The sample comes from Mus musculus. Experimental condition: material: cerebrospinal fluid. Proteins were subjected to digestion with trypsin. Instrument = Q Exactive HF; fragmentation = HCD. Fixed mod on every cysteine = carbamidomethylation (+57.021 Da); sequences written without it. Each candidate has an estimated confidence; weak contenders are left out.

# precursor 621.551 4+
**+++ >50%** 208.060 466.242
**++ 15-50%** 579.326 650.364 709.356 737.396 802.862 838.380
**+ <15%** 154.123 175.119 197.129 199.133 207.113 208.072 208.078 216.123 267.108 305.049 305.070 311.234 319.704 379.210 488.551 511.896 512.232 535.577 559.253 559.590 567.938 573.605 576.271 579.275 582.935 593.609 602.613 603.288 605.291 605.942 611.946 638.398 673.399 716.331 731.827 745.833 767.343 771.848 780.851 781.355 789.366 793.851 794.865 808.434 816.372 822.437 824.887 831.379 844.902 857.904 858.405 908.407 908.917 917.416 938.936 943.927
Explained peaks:
mz,ion
175.119,y1
379.210,y3
466.242,y4
579.326,y5
650.364,y6
737.396,y7
808.434,y8
716.331,y15^2
780.851,y16^2
831.379,y17^2
267.108,b2
709.356,b6
822.437,b7
731.827,b13^2
767.343,b14^2
802.862,b15^2
838.380,b16^2
917.416,b18^2
771.848,y16-H2O^2
793.851,b15-H2O^2
908.407,b18-H2O^2
943.927,b19-H2O^2
781.355,y16^2 iso1
908.917,b18-H2O^2 iso1
Proposed peptide: HETVLELTESGVEAAAASAISFGR with a calcium ion in place of two protons (+37.947 Da); the site is not settled, probability 90%
From protein: Plasma protease C1 inhibitor (Serping1, P97290) | Location: 447-470 | Species: Mus musculus | Precursor neutral mass: 2482.175 Da